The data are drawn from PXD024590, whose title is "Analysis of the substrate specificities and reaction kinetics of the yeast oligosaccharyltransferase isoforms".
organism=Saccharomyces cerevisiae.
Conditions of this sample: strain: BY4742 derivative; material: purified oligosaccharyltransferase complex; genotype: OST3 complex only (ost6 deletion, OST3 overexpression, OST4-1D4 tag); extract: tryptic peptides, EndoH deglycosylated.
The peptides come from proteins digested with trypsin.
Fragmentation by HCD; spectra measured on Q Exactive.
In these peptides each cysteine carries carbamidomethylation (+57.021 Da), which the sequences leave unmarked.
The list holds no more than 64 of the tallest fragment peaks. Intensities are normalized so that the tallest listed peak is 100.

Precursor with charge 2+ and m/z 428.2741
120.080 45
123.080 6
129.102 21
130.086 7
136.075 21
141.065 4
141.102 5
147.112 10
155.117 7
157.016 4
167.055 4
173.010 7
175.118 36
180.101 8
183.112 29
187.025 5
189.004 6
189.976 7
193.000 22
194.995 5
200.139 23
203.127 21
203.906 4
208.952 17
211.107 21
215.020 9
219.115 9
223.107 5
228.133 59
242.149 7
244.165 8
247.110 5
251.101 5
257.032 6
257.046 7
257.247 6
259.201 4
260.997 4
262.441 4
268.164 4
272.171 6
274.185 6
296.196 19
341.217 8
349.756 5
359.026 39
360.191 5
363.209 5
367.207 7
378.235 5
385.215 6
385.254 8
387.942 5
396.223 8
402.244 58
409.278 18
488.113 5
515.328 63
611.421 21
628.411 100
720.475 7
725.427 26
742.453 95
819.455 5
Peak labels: 175.118 y(1); 274.185 y(2); 402.244 y(3); 515.328 y(4); 628.411 y(5); 742.453 y(6); 228.133 b(2); 341.217 b(3); 385.215 y(3)-NH3; 725.427 y(6)-NH3; 211.107 b(2)-NH3; 200.139 a(2); 242.149 LQ internal
Leading candidate: INLLQVR
Confidence: confident
Modifications: none
Calculated monoisotopic mass: 854.5338 Da
Precursor error: -0.2 ppm
Explained intensity: 50%
Source protein: Suppressor of lethality of KEX2 GAS1 double null mutant protein 1 (SKG1, P36169)
Location: 124-130
Organism: Saccharomyces cerevisiae
Residues the ladder does not order: none